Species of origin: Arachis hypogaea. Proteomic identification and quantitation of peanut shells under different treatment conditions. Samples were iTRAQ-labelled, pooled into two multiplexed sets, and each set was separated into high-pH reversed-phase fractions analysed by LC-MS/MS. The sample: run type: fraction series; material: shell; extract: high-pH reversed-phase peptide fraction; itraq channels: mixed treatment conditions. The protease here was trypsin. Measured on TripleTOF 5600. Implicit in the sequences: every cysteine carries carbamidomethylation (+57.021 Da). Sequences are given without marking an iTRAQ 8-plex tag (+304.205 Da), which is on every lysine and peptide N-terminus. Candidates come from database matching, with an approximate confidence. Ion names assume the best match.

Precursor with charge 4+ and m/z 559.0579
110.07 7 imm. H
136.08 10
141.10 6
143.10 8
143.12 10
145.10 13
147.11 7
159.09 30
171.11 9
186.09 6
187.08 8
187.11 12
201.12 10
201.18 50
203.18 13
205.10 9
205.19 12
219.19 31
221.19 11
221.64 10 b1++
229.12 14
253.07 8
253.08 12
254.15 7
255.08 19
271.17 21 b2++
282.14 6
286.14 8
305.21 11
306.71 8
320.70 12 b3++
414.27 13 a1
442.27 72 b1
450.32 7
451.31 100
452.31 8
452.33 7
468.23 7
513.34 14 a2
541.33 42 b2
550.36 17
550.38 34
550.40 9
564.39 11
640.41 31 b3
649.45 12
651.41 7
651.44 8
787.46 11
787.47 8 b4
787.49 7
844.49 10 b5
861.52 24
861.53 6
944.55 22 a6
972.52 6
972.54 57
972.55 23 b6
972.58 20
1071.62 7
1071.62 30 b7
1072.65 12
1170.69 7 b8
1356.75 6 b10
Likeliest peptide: HVVFGQVVEGM[+15.9949]DVVREI (0.99)
Molecular formula: C92[13C]7H161N26[15N]O29S; Theoretical neutral mass: 2232.1879 Da; Precursor mass error: +6.5 ppm; Intensity explained: 31%; Bond coverage: 9 of 16; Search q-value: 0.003; Protein: Peptidyl-prolyl cis-trans isomerase (Ahy_A09g041385, A0A445BCL3); Organism: Arachis hypogaea; Peptide ends: one end was not made by the enzyme; Residues the ladder does not order: E9-G10, M11-I17